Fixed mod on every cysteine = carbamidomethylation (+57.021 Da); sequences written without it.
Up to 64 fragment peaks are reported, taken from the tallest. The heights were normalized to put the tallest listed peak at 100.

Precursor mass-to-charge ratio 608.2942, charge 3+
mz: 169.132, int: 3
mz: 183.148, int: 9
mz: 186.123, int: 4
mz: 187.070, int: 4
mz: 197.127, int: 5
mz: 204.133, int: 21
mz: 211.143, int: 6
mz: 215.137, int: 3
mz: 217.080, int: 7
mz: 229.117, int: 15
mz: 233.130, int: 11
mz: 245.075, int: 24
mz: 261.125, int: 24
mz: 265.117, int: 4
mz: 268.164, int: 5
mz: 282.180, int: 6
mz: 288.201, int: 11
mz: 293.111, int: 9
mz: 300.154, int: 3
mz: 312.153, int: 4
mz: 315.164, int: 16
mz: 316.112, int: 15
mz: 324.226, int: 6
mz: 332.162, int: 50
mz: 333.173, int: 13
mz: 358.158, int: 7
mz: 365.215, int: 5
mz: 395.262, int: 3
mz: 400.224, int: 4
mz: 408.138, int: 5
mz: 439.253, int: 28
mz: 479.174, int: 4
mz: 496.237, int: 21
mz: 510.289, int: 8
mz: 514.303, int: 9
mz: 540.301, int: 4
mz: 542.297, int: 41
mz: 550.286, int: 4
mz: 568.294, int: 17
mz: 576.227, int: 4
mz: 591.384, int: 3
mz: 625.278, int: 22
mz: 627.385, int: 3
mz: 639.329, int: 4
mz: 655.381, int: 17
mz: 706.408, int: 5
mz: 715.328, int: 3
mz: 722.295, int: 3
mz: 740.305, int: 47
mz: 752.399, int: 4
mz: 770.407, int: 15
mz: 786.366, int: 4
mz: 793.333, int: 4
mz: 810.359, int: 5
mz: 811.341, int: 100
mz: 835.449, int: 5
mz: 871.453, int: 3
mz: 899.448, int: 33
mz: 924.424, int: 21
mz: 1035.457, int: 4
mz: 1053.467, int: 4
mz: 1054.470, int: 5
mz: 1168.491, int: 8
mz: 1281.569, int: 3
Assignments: {"y2 +GK": 204.133, "y3 +Q[Deamidated]": 333.173, "y4 +Y": 496.237, "y5 +E": 625.278, "y6 +D": 740.305, "y7 +A": 811.341, "y8 +I": 924.424, "y9 +E": 1053.467, "y10 +D": 1168.491, "y11 +L": 1281.569, "b2 +M[Oxidation]I": 261.125, "b3 +A": 332.162, "b5 +PI": 542.297, "b6 +L": 655.381, "b7 +D": 770.407, "b8 +E": 899.448, "y2-H2O": 186.123, "y3-H2O": 315.164, "y6-H2O": 722.295, "y7-H2O": 793.333, "y9-H2O": 1035.457, "b2-CH4SO": 197.127, "b3-CH4SO": 268.164, "b4-CH4SO": 365.215, "b6-CH4SO": 591.384, "b7-CH4SO": 706.408, "b7-H2O": 752.399, "b8-CH4SO": 835.449, "a2": 233.130, "a5": 514.303, "a6": 627.385, "a8": 871.453, "int. PI-CO": 183.148, "int. AD": 187.070, "int. PI": 211.143, "int. DE-CO": 217.080, "int. LD": 229.117, "int. DE": 245.075, "int. EY-CO": 265.117, "int. IAP": 282.180, "int. EY": 293.111, "int. IAD": 300.154, "int. ADE": 316.112, "int. PIL": 324.226, "int. LDE": 358.158, "int. IAPI": 395.262, "int. DEY": 408.138, "int. PILD": 439.253, "int. ADEY": 479.174, "int. PILDE": 568.294, "y9 13C": 1054.470}
Putative peptide: M[Oxidation]IAPILDEIADEYQ[Deamidated]GK [0.99]
PTMs: oxidation on M1 and deamidation on Q14
Measured neutral mass: 1821.861 Da
Residues whose order the peaks leave open: M1-I2, P4-I5, G15-K16

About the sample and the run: Protease: trypsin. The instrument was Orbitrap Fusion Lumos, and the fragmentation method was HCD.